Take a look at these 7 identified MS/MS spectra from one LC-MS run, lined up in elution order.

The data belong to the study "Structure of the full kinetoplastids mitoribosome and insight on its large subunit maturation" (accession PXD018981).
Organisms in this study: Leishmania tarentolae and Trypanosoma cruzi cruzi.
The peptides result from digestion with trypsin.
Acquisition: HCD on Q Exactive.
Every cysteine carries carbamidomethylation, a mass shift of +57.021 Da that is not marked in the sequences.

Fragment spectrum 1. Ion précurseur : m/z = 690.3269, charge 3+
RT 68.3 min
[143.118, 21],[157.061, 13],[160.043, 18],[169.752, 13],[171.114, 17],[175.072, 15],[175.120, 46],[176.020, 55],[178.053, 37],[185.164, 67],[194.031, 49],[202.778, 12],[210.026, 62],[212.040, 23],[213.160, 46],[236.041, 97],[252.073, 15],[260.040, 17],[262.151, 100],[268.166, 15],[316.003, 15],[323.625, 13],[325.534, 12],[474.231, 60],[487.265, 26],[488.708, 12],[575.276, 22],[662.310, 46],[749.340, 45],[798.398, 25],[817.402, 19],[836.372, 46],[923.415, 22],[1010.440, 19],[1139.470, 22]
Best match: VLSSQEATIESSSSSTPDSR selected as M+1 (0.99)
Molecular formula: C82H138N24O38
Backbone bonds with an ion: 11 of 19
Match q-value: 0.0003
Precursor neutral mass: 2067.959 Da (M+1 peak)
Peaks accounted for: 175.120 = y1, 262.151 = y2, 474.231 = y4, 575.276 = y5, 662.310 = y6, 749.340 = y7, 836.372 = y8, 923.415 = y9, 1010.440 = y10, 1139.470 = y11, 213.160 = b2, 798.398 = b8-H2O, 185.164 = a2, 157.061 = internal-SS-H2O, 175.072 = internal-SS

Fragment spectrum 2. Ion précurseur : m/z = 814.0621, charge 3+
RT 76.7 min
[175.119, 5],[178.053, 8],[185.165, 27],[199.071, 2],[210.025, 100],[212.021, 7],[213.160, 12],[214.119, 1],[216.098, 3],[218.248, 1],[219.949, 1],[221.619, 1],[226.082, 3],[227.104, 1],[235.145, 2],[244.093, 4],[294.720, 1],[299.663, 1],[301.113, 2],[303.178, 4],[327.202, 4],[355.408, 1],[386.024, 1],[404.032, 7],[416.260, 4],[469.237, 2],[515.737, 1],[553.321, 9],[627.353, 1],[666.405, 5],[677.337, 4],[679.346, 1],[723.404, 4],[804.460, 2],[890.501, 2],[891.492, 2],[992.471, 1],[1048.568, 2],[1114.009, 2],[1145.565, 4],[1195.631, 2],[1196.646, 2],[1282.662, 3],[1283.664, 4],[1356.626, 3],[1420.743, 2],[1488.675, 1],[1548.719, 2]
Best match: LVNEGNDYNHSFSASHLHLQR selected as M+2 (0.95)
Molecular formula: C105H156N34O34
Backbone bonds with an ion: 11 of 20
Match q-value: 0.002
Precursor neutral mass: 2439.164 Da (M+2 peak)
Peaks accounted for: 175.119 = y1, 303.178 = y2, 416.260 = y3, 553.321 = y4, 666.405 = y5, 890.501 = y7, 1048.568 = y9, 1195.631 = y10, 1282.662 = y11, 213.160 = b2, 327.202 = b3, 185.165 = a2, 301.113 = internal-NEG, 1283.664 = y11 iso1

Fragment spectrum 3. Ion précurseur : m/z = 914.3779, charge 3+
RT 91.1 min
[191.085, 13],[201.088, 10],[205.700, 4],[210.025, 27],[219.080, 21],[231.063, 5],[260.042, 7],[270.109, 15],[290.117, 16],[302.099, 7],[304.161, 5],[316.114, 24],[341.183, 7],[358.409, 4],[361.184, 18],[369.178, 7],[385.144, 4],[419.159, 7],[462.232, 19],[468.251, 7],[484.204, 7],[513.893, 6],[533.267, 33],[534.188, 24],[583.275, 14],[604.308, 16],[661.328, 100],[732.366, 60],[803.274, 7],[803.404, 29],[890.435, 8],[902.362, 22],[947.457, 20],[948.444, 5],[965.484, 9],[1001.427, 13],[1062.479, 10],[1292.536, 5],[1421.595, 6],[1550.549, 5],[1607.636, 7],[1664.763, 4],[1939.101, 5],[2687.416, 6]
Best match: SMAEDP(ox)GDVVDGEEDDDGSAAGAATGER selected as M+2 (0.90)
Molecular formula: C105H163N31O53S
Backbone bonds with an ion: 18 of 27
Precursor neutral mass: 2740.112 Da (M+2 peak)
Peaks accounted for: 304.161 = y2, 361.184 = y3, 462.232 = y4, 533.267 = y5, 604.308 = y6, 661.328 = y7, 732.366 = y8, 803.404 = y9, 890.435 = y10, 947.457 = y11, 1062.479 = y12, 1292.536 = y14, 1421.595 = y15, 1607.636 = y17, 219.080 = b2, 290.117 = b3, 419.159 = b4, 534.188 = b5, 902.362 = y19-H2O++, 191.085 = a2, 201.088 = internal-AE, 231.063 = internal-DD, 302.099 = internal-DGE, 316.114 = internal-AED

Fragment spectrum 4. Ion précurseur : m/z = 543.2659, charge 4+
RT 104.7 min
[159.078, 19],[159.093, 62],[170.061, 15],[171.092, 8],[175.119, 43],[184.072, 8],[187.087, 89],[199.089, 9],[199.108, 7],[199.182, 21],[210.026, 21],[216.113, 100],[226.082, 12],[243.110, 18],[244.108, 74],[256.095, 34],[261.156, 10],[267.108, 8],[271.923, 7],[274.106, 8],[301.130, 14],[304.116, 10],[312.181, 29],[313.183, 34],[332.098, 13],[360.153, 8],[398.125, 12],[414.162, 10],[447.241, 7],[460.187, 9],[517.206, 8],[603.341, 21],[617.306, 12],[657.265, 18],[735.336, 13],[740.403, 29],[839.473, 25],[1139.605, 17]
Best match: GWGTDSALNQGGWVHRWNK selected as M+1 (0.99)
Molecular formula: C97H137N31O27
Backbone bonds with an ion: 9 of 18
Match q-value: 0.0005
Precursor neutral mass: 2169.034 Da (M+1 peak)
Peaks accounted for: 261.156 = y2, 447.241 = y3, 603.341 = y4, 740.403 = y5, 839.473 = y6, 1139.605 = y9, 244.108 = b2, 301.130 = b3, 517.206 = b5, 657.265 = b7-H2O, 216.113 = a2, 159.078 = internal-GT, 243.110 = internal-NQ, 256.095 = internal-GTD-H2O, 274.106 = internal-GTD, 304.116 = internal-TDS, 460.187 = internal-WGTD, 159.093 = W immonium

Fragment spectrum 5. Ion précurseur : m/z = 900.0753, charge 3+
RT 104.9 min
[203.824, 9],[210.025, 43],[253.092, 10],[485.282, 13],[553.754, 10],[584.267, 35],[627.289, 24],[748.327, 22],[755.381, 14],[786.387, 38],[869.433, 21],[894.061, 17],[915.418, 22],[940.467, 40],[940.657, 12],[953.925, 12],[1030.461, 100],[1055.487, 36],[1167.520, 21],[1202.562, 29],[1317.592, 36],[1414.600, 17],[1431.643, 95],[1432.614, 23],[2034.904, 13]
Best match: RGTGLWDEDHVNDFDANKYMSAR selected as M+1 (0.98)
Molecular formula: C115H169N35O39S
Backbone bonds with an ion: 13 of 22
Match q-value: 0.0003
Precursor neutral mass: 2697.204 Da (M+1 peak)
Peaks accounted for: 627.289 = y5, 755.381 = y6, 869.433 = y7, 940.467 = y8, 1055.487 = y9, 1202.562 = y10, 1317.592 = y11, 1431.643 = y12, 485.282 = b5, 786.387 = b7, 915.418 = b8, 1030.461 = b9, 1167.520 = b10, 584.267 = b10++, 748.327 = b13++, 1414.600 = y12-NH3, 894.061 = precursor-NH3+++, 253.092 = internal-DH

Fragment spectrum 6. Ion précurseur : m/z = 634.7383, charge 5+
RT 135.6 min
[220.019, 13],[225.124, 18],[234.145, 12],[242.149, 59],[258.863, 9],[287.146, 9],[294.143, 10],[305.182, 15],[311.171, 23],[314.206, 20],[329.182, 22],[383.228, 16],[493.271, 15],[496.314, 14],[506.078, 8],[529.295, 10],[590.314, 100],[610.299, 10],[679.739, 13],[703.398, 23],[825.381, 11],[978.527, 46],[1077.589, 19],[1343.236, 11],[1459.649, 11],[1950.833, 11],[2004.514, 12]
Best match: SLLQSLMNGTDSAIKAHVSHVFQLPSTASK selected as M+2 (0.85)
Molecular formula: C138H227N39O44S
Backbone bonds with an ion: 8 of 29
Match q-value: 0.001
Precursor neutral mass: 3168.655 Da (M+2 peak)
Peaks accounted for: 234.145 = y2, 305.182 = y3, 590.314 = y6, 703.398 = y7, 978.527 = y9, 1077.589 = y10, 314.206 = b3, 529.295 = b5, 287.146 = y6-NH3++, 242.149 = internal-LQ, 311.171 = internal-LQS-H2O, 329.182 = internal-LQS

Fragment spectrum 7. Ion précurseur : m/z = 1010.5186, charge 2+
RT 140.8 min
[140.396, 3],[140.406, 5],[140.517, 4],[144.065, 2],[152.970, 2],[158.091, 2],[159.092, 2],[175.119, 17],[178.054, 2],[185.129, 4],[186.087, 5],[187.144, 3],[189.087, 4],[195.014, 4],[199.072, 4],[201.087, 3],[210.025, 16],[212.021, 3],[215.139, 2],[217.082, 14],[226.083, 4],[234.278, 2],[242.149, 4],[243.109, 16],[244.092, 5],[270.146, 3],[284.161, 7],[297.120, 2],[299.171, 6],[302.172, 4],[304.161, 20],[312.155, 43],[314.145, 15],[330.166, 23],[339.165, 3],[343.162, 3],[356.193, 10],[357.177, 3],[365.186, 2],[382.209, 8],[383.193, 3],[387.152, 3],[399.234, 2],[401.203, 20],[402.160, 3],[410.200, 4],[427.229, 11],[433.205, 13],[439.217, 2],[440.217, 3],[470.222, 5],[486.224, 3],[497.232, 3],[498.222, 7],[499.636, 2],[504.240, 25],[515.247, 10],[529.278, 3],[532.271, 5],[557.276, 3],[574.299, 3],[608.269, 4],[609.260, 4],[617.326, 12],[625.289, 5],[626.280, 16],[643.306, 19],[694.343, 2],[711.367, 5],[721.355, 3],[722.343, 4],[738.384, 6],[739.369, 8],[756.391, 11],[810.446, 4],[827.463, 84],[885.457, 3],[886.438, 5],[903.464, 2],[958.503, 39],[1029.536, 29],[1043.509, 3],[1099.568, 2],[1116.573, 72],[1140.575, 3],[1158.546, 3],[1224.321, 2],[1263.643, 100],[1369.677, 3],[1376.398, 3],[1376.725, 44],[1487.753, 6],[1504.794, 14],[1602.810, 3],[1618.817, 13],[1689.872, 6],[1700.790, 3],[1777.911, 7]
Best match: DTIANQLFSAMPLLAEER selected as M+1 (0.99)
Molecular formula: C88H143N23O29S
Backbone bonds with an ion: 15 of 17
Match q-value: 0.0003
Precursor neutral mass: 2019.023 Da (M+1 peak)
Peaks accounted for: 175.119 = y1, 304.161 = y2, 433.205 = y3, 504.240 = y4, 617.326 = y5, 827.463 = y7, 958.503 = y8, 1029.536 = y9, 1116.573 = y10, 1263.643 = y11, 1376.725 = y12, 1504.794 = y13, 1618.817 = y14, 1689.872 = y15, 217.082 = b2, 330.166 = b3, 401.203 = b4, 515.247 = b5, 643.306 = b6, 756.391 = b7, 903.464 = b8, 158.091 = y1-NH3, 486.224 = y4-H2O, 810.446 = y7-NH3, 1487.753 = y13-NH3, 199.072 = b2-H2O, 312.155 = b3-H2O, 383.193 = b4-H2O, 497.232 = b5-H2O, 498.222 = b5-NH3, 625.289 = b6-H2O, 626.280 = b6-NH3, 738.384 = b7-H2O, 739.369 = b7-NH3, 885.457 = b8-H2O, 886.438 = b8-NH3, 1043.509 = b10-H2O, 189.087 = a2, 302.172 = a3, 185.129 = internal-IA, 186.087 = internal-AN, 187.144 = internal-TI-CO, 201.087 = internal-AE, 215.139 = internal-TI, 242.149 = internal-QL, 243.109 = internal-NQ, 299.171 = internal-IAN, 314.145 = internal-ANQ, 356.193 = internal-NQL, 427.229 = internal-IANQ